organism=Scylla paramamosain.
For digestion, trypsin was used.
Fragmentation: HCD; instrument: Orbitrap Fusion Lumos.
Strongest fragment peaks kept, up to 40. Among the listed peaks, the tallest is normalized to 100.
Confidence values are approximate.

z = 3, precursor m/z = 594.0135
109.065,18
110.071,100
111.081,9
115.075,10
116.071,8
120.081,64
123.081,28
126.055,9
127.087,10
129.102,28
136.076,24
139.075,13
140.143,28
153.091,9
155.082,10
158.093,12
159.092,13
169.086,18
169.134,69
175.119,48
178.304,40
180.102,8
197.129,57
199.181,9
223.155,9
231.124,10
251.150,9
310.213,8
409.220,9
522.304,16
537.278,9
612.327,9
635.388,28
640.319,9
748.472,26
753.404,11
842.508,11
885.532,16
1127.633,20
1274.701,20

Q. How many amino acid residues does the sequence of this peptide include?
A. 16 residues in total.

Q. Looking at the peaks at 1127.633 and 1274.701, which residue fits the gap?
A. Observed 147.068, residue mass 147.068, matched to phenylalanine (F).

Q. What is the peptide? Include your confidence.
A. VPPVIFGGQHLILYAR, probability 99%

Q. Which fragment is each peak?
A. 110.071: H immonium, 120.081: F immonium, 136.076: Y immonium, 158.093: y1-NH3, 169.134: a2, 175.119: y1, 197.129: b2, 223.155: int. HL-CO, 251.150: int. HL, 310.213: int. PVI, 409.220: y3, 522.304: y4, 635.388: y5, 748.472: y6, 885.532: y7, 1127.633: y10, 1274.701: y11

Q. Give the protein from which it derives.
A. von Willebrand factor A domain-containing protein 5A-like (O3P69_014983, A0AAW0SE63), residues 492 to 507; it is shared, with other genes numbering 2.